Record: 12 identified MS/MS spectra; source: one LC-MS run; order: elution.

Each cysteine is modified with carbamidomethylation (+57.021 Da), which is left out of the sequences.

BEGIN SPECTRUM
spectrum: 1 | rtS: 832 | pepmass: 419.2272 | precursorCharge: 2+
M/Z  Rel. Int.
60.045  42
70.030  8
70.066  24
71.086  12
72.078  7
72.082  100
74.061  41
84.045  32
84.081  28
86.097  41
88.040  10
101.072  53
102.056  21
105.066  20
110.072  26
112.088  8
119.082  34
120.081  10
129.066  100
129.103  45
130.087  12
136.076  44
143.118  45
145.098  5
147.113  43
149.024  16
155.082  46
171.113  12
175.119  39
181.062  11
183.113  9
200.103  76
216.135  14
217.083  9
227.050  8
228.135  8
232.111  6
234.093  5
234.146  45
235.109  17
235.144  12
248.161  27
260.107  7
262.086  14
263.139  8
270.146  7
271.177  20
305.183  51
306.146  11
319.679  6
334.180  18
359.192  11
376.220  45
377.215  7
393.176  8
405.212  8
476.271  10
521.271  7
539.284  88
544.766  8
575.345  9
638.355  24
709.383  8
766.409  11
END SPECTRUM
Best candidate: AGAVYAASK (0.99)
Theoretical neutral mass: 836.4392 Da
Bonds covered: 8 of 8
Observed mass: 836.440 Da
Stretches of unproven order: none
Annotated peaks: 147.113 -> y1, 234.146 -> y2, 305.183 -> y3, 376.220 -> y4, 539.284 -> y5, 270.146 -> y5^2, 638.355 -> y6, 319.679 -> y6^2, 709.383 -> y7, 766.409 -> y8, 129.066 -> b2, 200.103 -> b3, 129.103 -> y1-18, 130.087 -> y1-17, 216.135 -> y2-18, 359.192 -> y4-17, 521.271 -> y5-18, 101.072 -> a2, 143.118 -> internal AV-28, 171.113 -> internal AV, 228.135 -> internal GAV, 235.109 -> internal YA, 235.144 -> internal VY-28, 263.139 -> internal VY, 306.146 -> internal YAA, 334.180 -> internal AVY, 393.176 -> internal YAAS, 405.212 -> internal AVYA, 60.045 -> S immonium, 72.082 -> V immonium, 84.081 -> K-17 immonium, 136.076 -> Y immonium

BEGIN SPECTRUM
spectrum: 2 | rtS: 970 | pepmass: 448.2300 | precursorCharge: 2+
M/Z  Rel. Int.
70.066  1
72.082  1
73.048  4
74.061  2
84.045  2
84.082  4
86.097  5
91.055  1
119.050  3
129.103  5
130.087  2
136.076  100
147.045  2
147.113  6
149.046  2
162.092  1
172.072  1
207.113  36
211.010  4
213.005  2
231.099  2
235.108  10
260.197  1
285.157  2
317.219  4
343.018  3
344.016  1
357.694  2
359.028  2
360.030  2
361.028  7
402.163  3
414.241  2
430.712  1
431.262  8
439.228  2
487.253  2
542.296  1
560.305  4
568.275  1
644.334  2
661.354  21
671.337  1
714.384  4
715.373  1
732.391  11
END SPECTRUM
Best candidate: YATENGLK (0.99)
Theoretical neutral mass: 894.4447 Da
Bonds covered: 7 of 7
Observed mass: 894.445 Da
Stretches of unproven order: none
Annotated peaks: 147.113 -> y1, 260.197 -> y2, 317.219 -> y3, 431.262 -> y4, 560.305 -> y5, 661.354 -> y6, 732.391 -> y7, 235.108 -> b2, 129.103 -> y1-18, 130.087 -> y1-17, 414.241 -> y4-17, 542.296 -> y5-18, 714.384 -> y7-18, 357.694 -> y7-18^2, 207.113 -> a2, 439.228 -> p-18^2, 172.072 -> internal NG, 231.099 -> internal TE, 285.157 -> internal NGL, 402.163 -> internal TENG, 74.061 -> T immonium, 84.045 -> E-18 immonium, 84.082 -> K-17 immonium, 86.097 -> L/I immonium, 136.076 -> Y immonium

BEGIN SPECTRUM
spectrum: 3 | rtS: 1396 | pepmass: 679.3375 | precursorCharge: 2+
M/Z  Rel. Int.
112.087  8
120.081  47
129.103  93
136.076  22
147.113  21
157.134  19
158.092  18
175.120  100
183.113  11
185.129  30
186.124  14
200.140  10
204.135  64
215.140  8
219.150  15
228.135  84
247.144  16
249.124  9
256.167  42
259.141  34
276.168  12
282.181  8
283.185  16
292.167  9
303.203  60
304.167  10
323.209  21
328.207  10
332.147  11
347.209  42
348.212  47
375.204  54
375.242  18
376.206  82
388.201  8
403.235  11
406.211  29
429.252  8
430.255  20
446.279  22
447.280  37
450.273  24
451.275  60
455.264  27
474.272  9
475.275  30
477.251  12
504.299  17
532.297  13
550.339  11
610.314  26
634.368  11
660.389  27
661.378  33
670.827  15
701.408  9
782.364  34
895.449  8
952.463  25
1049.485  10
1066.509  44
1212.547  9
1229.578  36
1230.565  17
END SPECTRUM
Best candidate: KYNGIGDCFKR (0.99)
Theoretical neutral mass: 1356.6609 Da
Bonds covered: 7 of 10
Observed mass: 1356.660 Da
Stretches of unproven order: G6-D7, C8-K10
Annotated peaks: 175.120 -> y1, 610.314 -> y4, 782.364 -> y6, 895.449 -> y7, 952.463 -> y8, 1066.509 -> y9, 1229.578 -> y10, 292.167 -> b2, 406.211 -> b3, 158.092 -> y1-17, 1049.485 -> y9-17, 1212.547 -> y10-17, 388.201 -> b3-18, 670.827 -> p-17^2, 228.135 -> internal GIG, 112.087 -> R-17 immonium, 120.081 -> F immonium, 136.076 -> Y immonium

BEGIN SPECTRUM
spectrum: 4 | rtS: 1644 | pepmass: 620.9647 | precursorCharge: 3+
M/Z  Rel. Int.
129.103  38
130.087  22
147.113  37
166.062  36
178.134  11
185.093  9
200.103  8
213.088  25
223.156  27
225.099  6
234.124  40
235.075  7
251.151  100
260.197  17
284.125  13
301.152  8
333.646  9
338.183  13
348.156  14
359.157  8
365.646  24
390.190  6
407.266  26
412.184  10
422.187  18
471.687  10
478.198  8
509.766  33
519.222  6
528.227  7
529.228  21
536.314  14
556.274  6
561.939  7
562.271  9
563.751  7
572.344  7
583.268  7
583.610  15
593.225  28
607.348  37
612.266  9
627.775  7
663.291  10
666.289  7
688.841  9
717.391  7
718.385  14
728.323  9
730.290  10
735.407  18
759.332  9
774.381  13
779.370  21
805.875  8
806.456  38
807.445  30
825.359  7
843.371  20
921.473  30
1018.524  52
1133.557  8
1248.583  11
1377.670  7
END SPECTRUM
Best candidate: LHSM(+15.99)KDDPDAQAEFLK (0.99)
Theoretical neutral mass: 1859.8724 Da
Bonds covered: 15 of 15
Observed mass: 1859.872 Da
Stretches of unproven order: none
Annotated peaks: 147.113 -> y1, 260.197 -> y2, 407.266 -> y3, 536.314 -> y4, 607.348 -> y5, 735.407 -> y6, 921.473 -> y8, 1018.524 -> y9, 509.766 -> y9^2, 1133.557 -> y10, 1248.583 -> y11, 688.841 -> y12^2, 805.875 -> y14^2, 583.268 -> y15^3, 251.151 -> b2, 338.183 -> b3, 843.371 -> b7, 422.187 -> b7^2, 528.227 -> b9^2, 563.751 -> b10^2, 627.775 -> b11^2, 663.291 -> b12^2, 129.103 -> y1-18, 130.087 -> y1-17, 717.391 -> y6-18, 718.385 -> y6-17, 779.370 -> b7-64, 825.359 -> b7-18, 519.222 -> b9-18^2, 223.156 -> a2, 185.093 -> internal DP-28, 200.103 -> internal AQ, 213.088 -> internal DP, 225.099 -> internal HS, 235.075 -> internal SM(+15.99), 284.125 -> internal PDA, 348.156 -> internal AEF, 359.157 -> internal KDD, 412.184 -> internal PDAQ, 478.198 -> internal SM(+15.99)KD, 612.266 -> internal PDAQAE

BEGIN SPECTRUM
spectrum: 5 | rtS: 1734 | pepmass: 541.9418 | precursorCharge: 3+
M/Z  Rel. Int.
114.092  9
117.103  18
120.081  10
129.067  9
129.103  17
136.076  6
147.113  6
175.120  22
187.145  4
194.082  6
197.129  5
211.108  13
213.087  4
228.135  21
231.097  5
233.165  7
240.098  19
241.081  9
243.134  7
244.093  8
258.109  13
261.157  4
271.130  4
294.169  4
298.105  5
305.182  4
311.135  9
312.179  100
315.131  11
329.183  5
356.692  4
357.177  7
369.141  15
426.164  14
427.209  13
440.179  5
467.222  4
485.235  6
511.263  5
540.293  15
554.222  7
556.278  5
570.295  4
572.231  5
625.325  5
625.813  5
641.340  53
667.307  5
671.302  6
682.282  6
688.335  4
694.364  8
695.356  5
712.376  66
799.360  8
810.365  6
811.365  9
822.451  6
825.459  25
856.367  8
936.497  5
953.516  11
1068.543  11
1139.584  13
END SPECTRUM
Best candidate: VQEQADQLATLDHR (0.99)
Theoretical neutral mass: 1622.8012 Da
Bonds covered: 12 of 13
Observed mass: 1622.804 Da
Stretches of unproven order: V1-Q2
Annotated peaks: 175.120 -> y1, 312.179 -> y2, 427.209 -> y3, 540.293 -> y4, 641.340 -> y5, 712.376 -> y6, 356.692 -> y6^2, 825.459 -> y7, 953.516 -> y8, 1068.543 -> y9, 1139.584 -> y10, 570.295 -> y10^2, 228.135 -> b2, 357.177 -> b3, 485.235 -> b4, 556.278 -> b5, 671.302 -> b6, 799.360 -> b7, 294.169 -> y2-18, 694.364 -> y6-18, 695.356 -> y6-17, 936.497 -> y8-17, 625.325 -> y11-18^2, 625.813 -> y11-17^2, 211.108 -> b2-17, 467.222 -> b4-18, 329.183 -> a3, 240.098 -> internal QE-18, 244.093 -> internal DQ, 258.109 -> internal QE, 315.131 -> internal QAD

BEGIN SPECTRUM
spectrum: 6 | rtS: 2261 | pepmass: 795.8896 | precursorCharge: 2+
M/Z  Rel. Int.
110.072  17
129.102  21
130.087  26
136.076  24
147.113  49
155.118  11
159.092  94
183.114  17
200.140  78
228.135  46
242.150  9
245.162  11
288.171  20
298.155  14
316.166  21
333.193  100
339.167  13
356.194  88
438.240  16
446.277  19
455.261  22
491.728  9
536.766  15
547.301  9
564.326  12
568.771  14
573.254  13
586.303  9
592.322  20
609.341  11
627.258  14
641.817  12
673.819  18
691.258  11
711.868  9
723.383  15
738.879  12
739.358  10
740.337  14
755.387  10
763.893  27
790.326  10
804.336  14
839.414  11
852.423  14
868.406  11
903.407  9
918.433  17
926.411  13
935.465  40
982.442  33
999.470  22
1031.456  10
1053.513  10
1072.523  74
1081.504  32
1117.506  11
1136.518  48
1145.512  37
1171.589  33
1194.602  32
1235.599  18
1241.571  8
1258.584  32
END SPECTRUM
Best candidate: NLQVHM(+15.99)ENYLWK (0.99)
Theoretical neutral mass: 1589.7660 Da
Bonds covered: 11 of 11
Observed mass: 1589.765 Da
Stretches of unproven order: none
Annotated peaks: 147.113 -> y1, 333.193 -> y2, 446.277 -> y3, 609.341 -> y4, 723.383 -> y5, 852.423 -> y6, 999.470 -> y7, 1136.518 -> y8, 568.771 -> y8^2, 1235.599 -> y9, 738.879 -> y11^2, 228.135 -> b2, 356.194 -> b3, 455.261 -> b4, 592.322 -> b5, 739.358 -> b6, 868.406 -> b7, 982.442 -> b8, 491.728 -> b8^2, 1145.512 -> b9, 573.254 -> b9^2, 1258.584 -> b10, 129.102 -> y1-18, 130.087 -> y1-17, 316.166 -> y2-17, 935.465 -> y7-64, 1072.523 -> y8-64, 536.766 -> y8-64^2, 1171.589 -> y9-64, 673.819 -> y10-17^2, 339.167 -> b3-17, 438.240 -> b4-17, 1081.504 -> b9-64, 1241.571 -> b10-17, 200.140 -> a2, 564.326 -> a5, 1117.506 -> a9, 763.893 -> p-64^2, 242.150 -> internal LQ, 110.072 -> H immonium, 136.076 -> Y immonium, 159.092 -> W immonium

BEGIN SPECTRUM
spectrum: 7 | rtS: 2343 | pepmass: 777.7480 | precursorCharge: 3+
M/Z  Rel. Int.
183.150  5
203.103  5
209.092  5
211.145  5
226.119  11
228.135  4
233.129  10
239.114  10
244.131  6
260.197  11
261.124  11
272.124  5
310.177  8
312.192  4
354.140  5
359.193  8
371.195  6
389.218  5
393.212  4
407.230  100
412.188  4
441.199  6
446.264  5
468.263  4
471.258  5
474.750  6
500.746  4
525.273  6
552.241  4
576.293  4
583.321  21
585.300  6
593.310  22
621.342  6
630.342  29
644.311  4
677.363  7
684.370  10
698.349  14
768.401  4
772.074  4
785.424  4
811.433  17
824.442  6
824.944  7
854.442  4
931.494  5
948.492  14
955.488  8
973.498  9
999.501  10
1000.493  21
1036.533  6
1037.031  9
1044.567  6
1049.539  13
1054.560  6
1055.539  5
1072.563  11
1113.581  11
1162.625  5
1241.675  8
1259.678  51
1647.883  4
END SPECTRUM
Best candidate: DKGGLNVTSTVPLTHIDHGEIK (0.99)
Theoretical neutral mass: 2330.2230 Da
Bonds covered: 15 of 21
Observed mass: 2330.222 Da
Stretches of unproven order: D1-K2, G3-L5, S9-T10, G19-E20, I21-K22
Annotated peaks: 260.197 -> y2, 446.264 -> y4, 583.321 -> y5, 698.349 -> y6, 811.433 -> y7, 948.492 -> y8, 474.750 -> y8^2, 1049.539 -> y9, 525.273 -> y9^2, 1162.625 -> y10, 1259.678 -> y11, 630.342 -> y11^2, 1647.883 -> y15, 824.442 -> y15^2, 1044.567 -> y20^2, 244.131 -> b2, 471.258 -> b5, 585.300 -> b6, 684.370 -> b7, 785.424 -> b8, 393.212 -> b8^2, 973.498 -> b10, 1072.563 -> b11, 1036.533 -> b20^2, 1241.675 -> y11-18, 621.342 -> y11-18^2, 226.119 -> b2-18, 854.442 -> b9-18, 955.488 -> b10-18, 1054.560 -> b11-18, 1055.539 -> b11-17, 772.074 -> p-17^3, 183.150 -> internal PL-28, 211.145 -> internal PL, 228.135 -> internal LN, 239.114 -> internal TH, 312.192 -> internal PLT, 677.363 -> internal PLTHID, 824.944 -> y15^2 13C, 1037.031 -> b20^2 13C

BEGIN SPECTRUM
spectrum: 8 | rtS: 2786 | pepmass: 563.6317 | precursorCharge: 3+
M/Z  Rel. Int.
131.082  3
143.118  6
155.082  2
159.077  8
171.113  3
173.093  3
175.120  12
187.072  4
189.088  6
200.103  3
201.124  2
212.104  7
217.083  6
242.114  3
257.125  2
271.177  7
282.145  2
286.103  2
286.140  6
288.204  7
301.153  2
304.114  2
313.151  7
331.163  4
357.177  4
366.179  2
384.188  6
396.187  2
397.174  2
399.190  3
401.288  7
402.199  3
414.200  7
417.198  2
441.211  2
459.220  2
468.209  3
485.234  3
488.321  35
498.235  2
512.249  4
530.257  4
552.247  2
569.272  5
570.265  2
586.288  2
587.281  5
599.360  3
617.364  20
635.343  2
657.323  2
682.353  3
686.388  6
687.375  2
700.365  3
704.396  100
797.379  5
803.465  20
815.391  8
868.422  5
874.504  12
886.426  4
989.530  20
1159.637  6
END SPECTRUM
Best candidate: ASATAQGIDAVSESIIR (0.99)
Theoretical neutral mass: 1687.8741 Da
Bonds covered: 14 of 16
Observed mass: 1687.873 Da
Stretches of unproven order: A1-S2, A3-T4
Annotated peaks: 175.120 -> y1, 288.204 -> y2, 401.288 -> y3, 488.321 -> y4, 617.364 -> y5, 704.396 -> y6, 803.465 -> y7, 874.504 -> y8, 989.530 -> y9, 1159.637 -> y11, 159.077 -> b2, 331.163 -> b4, 402.199 -> b5, 530.257 -> b6, 587.281 -> b7, 700.365 -> b8, 815.391 -> b9, 886.426 -> b10, 271.177 -> y2-17, 686.388 -> y6-18, 687.375 -> y6-17, 635.343 -> y12-18^2, 212.104 -> b3-18, 313.151 -> b4-18, 384.188 -> b5-18, 512.249 -> b6-18, 569.272 -> b7-18, 682.353 -> b8-18, 797.379 -> b9-18, 868.422 -> b10-18, 131.082 -> a2, 143.118 -> internal GI-28, 155.082 -> internal AT-18, 171.113 -> internal GI, 173.093 -> internal AT, 187.072 -> internal DA, 189.088 -> internal SE-28, 200.103 -> internal AQ, 201.124 -> internal SI, 217.083 -> internal SE, 257.125 -> internal AQG, 286.103 -> internal SES-18, 286.140 -> internal GID, 301.153 -> internal TAQ, 304.114 -> internal SES, 357.177 -> internal GIDA, 414.200 -> internal QGID, 417.198 -> internal SESI

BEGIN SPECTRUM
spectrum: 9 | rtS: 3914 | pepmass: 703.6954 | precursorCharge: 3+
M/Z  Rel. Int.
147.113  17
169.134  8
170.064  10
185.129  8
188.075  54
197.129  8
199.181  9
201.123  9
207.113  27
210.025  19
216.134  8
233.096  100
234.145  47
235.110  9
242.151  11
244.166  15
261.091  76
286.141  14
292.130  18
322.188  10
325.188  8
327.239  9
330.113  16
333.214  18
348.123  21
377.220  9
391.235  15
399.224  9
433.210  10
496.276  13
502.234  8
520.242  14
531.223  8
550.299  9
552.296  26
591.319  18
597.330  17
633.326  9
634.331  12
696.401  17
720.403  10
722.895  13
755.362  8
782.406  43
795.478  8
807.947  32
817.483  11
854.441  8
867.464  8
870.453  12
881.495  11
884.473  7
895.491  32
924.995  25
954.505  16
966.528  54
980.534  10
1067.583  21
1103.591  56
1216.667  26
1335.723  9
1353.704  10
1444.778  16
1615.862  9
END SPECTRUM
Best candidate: MESFGIDILHAIGQTYVSK (0.99)
Theoretical neutral mass: 2108.0612 Da
Bonds covered: 14 of 18
Observed mass: 2108.064 Da
Stretches of unproven order: M1-E2, G5-I6, D7-I8, G13-Q14
Annotated peaks: 147.113 -> y1, 234.145 -> y2, 333.214 -> y3, 496.276 -> y4, 597.330 -> y5, 782.406 -> y7, 895.491 -> y8, 966.528 -> y9, 1103.591 -> y10, 552.296 -> y10^2, 1216.667 -> y11, 1444.778 -> y13, 722.895 -> y13^2, 807.947 -> y15^2, 924.995 -> y17^2, 261.091 -> b2, 348.123 -> b3, 216.134 -> y2-18, 330.113 -> b3-18, 233.096 -> a2, 185.129 -> internal AI, 207.113 -> internal SF-28, 235.110 -> internal SF, 242.151 -> internal AIG, 286.141 -> internal GID, 292.130 -> internal SFG, 322.188 -> internal LHA, 399.224 -> internal GIDI, 433.210 -> internal FGID

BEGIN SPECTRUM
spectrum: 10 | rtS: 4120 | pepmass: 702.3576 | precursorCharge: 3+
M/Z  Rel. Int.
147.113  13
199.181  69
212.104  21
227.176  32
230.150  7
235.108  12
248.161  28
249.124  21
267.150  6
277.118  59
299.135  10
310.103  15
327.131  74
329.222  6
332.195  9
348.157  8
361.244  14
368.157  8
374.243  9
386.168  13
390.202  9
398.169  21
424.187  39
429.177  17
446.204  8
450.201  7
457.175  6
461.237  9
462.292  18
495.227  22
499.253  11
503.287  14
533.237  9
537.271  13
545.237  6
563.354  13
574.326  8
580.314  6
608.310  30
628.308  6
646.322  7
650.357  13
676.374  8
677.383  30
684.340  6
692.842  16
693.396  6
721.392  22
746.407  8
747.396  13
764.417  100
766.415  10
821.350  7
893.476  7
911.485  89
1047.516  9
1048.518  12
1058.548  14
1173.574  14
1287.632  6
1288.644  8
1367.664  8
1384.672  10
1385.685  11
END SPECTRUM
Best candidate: LIFEFAPNDFFSNTTITK (0.99)
Theoretical neutral mass: 2104.0517 Da
Bonds covered: 15 of 17
Observed mass: 2104.051 Da
Stretches of unproven order: N13-T14
Annotated peaks: 147.113 -> y1, 248.161 -> y2, 361.244 -> y3, 462.292 -> y4, 677.383 -> y6, 764.417 -> y7, 911.485 -> y8, 1058.548 -> y9, 1173.574 -> y10, 1287.632 -> y11, 1384.672 -> y12, 692.842 -> y12^2, 227.176 -> b2, 374.243 -> b3, 503.287 -> b4, 650.357 -> b5, 721.392 -> b6, 1047.516 -> b9, 230.150 -> y2-18, 746.407 -> y7-18, 747.396 -> y7-17, 893.476 -> y8-18, 199.181 -> a2, 693.396 -> a6, 212.104 -> internal PN, 235.108 -> internal FS, 249.124 -> internal FE-28, 277.118 -> internal FE, 327.131 -> internal PND, 348.157 -> internal EFA, 390.202 -> internal IFE, 398.169 -> internal APND, 424.187 -> internal FEF, 450.201 -> internal FSNT, 495.227 -> internal FEFA, 537.271 -> internal IFEF, 1048.518 -> b9 13C, 1288.644 -> y11 13C, 1385.685 -> y12 13C

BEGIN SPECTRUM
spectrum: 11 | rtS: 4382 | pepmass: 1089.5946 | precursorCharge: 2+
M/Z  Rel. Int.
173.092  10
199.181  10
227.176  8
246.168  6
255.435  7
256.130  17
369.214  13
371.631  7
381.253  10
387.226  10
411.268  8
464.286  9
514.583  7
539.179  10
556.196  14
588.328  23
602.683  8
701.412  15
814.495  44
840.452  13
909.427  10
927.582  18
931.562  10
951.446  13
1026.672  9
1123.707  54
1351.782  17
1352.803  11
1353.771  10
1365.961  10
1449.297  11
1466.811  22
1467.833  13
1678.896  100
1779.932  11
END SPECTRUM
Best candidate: LLTATPDDNNPVILLWNLR (0.99)
Theoretical neutral mass: 2177.1845 Da
Bonds covered: 10 of 18
Observed mass: 2177.175 Da
Stretches of unproven order: T3-A4, P6-D7, P11-V12, W16-R19
Annotated peaks: 588.328 -> y4, 701.412 -> y5, 814.495 -> y6, 927.582 -> y7, 1123.707 -> y9, 1351.782 -> y11, 1466.811 -> y12, 1678.896 -> y14, 1779.932 -> y15, 227.176 -> b2, 381.253 -> b4-18, 199.181 -> a2, 173.092 -> internal TA, 387.226 -> internal LTAT

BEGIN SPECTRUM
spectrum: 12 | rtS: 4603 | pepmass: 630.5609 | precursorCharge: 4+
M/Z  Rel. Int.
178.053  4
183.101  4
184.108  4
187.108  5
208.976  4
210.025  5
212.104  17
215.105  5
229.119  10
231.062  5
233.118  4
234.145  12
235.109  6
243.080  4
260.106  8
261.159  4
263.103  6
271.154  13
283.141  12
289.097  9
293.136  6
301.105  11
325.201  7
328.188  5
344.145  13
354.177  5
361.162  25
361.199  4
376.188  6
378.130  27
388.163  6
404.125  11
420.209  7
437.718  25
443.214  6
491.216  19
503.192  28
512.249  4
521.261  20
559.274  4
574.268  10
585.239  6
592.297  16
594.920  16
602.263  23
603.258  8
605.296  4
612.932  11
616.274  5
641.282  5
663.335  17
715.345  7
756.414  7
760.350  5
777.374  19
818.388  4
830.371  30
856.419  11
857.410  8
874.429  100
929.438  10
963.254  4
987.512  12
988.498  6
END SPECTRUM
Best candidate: VCQDVLDVLDDFLIPNAATGESK (0.99)
Theoretical neutral mass: 2518.2261 Da
Bonds covered: 15 of 22
Observed mass: 2518.214 Da
Stretches of unproven order: V1-C2, L9-L13, G20-E21, S22-K23
Annotated peaks: 234.145 -> y2, 420.209 -> y4, 521.261 -> y5, 592.297 -> y6, 663.335 -> y7, 777.374 -> y8, 874.429 -> y9, 437.718 -> y9^2, 987.512 -> y10, 260.106 -> b2, 388.163 -> b3, 503.192 -> b4, 602.263 -> b5, 715.345 -> b6, 830.371 -> b7, 929.438 -> b8, 760.350 -> y8-17, 856.419 -> y9-18, 857.410 -> y9-17, 585.239 -> b5-17, 574.268 -> a5, 184.108 -> internal PN-28, 187.108 -> internal DV-28, 212.104 -> internal PN, 215.105 -> internal DV, 229.119 -> internal LD, 231.062 -> internal DD, 235.109 -> internal DF-28, 261.159 -> internal FL, 263.103 -> internal DF, 283.141 -> internal PNA, 289.097 -> internal CQ, 328.188 -> internal DVL, 344.145 -> internal LDD, 354.177 -> internal PNAA, 376.188 -> internal DFL, 378.130 -> internal DDF, 404.125 -> internal CQD, 443.214 -> internal DVLD, 491.216 -> internal LDDF, 512.249 -> internal PNAATG

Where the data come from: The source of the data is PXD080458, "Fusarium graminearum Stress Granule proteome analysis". Taxonomy: Fusarium graminearum. Experimental condition: extract: stress granule-enriched fraction. Protein digestion was performed with trypsin. The peptides were measured on Q Exactive.